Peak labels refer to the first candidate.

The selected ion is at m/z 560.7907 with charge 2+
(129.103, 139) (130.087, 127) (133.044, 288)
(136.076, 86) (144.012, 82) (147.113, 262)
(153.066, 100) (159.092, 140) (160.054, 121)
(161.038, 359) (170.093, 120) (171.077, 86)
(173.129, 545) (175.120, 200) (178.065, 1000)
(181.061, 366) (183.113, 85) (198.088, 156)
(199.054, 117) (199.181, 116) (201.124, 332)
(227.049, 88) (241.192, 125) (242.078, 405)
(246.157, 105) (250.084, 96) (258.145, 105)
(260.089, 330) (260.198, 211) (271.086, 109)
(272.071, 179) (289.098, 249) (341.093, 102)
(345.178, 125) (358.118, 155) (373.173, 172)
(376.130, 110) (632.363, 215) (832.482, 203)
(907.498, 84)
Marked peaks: 147.113 = y1, 260.198 = y2, 632.363 = y6, 832.482 = y8, 289.098 = b2, 376.130 = b3, 129.103 = y1-H2O, 130.087 = y1-NH3, 271.086 = b2-H2O, 272.071 = b2-NH3, 358.118 = b3-H2O, 133.044 = a1, 242.078 = internal GSD-H2O, 258.145 = internal SIG, 260.089 = internal GSD, 345.178 = internal SIGS, 373.173 = internal IGSD
Possible sequences:
1. C[Carbamidomethyl]QSIGSDLLK (very high)
Modifications: carbamidomethylation on C1; Molecular formula: C46H81N13O17S; Intensity explained: 42%; Protein: Mannose receptor, C type (MGAL_10B045901, A0A8B6HNG5)

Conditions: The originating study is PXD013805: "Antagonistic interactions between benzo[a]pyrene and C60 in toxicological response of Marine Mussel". Source species: Mytilus galloprovincialis. Marine mussels were exposed for 3 days to benzo[a]pyrene, fullerene (nC60) or mixtures of benzo[a]pyrene with 1 mg/L nC60, against a DMSO vehicle control, to study the interaction of the two contaminants. Label-free shotgun proteomics of digestive gland tissue (3 pooled mussels per replicate) was used alongside DNA damage biomarkers and chemical uptake measurements. Experimental condition: material: digestive gland. Peptides were produced with trypsin as the protease. The mass spectrometer used for acquisition was LTQ Orbitrap Velos.